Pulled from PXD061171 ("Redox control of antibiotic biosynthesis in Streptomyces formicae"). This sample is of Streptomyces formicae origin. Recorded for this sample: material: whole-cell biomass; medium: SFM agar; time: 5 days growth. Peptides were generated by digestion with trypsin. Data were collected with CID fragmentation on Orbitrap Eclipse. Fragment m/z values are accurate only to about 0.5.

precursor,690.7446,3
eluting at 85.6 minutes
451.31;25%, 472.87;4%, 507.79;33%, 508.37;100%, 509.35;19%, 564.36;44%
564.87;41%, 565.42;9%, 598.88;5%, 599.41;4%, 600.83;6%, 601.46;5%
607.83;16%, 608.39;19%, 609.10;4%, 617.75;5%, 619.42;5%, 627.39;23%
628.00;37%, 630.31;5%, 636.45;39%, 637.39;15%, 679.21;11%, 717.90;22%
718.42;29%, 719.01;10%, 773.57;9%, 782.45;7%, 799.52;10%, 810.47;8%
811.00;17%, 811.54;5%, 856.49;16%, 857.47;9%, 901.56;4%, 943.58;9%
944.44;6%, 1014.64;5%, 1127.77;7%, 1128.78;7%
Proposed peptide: (tmtpro)-QQVIQLLSGYQGK(tmtpro), probability 99%
Molecular formula: C81[13C]14H158N20[15N]4O26
Precursor error: -0.5 ppm
Bonds covered: 9 of 12
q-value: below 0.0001
Protein match: ATP-dependent Clp protease, ATP-binding subunit ClpC (KY5_4488, A0A291QDC0)
Observed mass: 2069.212 Da
Peak labels:
451.31,y1
508.37,y2
636.45,y3
799.52,y4
856.49,y5
943.58,y6
773.57,b4
901.56,b5
1014.64,b6
507.79,b6^2
1127.77,b7
564.36,b7^2
607.83,b8^2
717.90,b10^2
619.42,y3-NH3
598.88,b8-H2O^2
627.39,b9-H2O^2
810.47,b12^2 or y12-H2O^2
509.35,y2+i
637.39,y3+i
857.47,y5+i
944.44,y6+i